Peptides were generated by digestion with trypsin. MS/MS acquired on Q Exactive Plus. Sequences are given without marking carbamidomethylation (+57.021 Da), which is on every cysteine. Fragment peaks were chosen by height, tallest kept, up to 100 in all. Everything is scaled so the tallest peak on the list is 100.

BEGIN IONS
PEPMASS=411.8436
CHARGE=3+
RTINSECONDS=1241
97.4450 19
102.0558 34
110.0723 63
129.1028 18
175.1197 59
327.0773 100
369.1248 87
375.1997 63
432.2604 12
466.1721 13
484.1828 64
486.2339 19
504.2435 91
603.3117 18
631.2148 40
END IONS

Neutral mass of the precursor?
With 1.00728 as the proton mass, (m/z − 1.00728) × 3 = 1232.509 Da.

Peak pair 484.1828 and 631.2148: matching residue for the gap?
A gap of 147.0320 fits methionine (M) with oxidation, residue mass 147.0354.

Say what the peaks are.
[(102.0558, "immonium E"), (110.0723, "immonium H"), (175.1197, "y1+"), (375.1997, "y3+"), (466.1721, "b5-H2O+"), (484.1828, "b5+"), (486.2339, "y4-H2O+"), (504.2435, "y4+"), (603.3117, "y5+"), (631.2148, "b6+")]

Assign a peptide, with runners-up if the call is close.
HSGSDM[Oxidation]VEAER
Match probability: 99%

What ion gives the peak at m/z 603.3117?
The identity of the m/z 603.3117 peak is y5+: the last 5 residues (VEAER), charge 1+.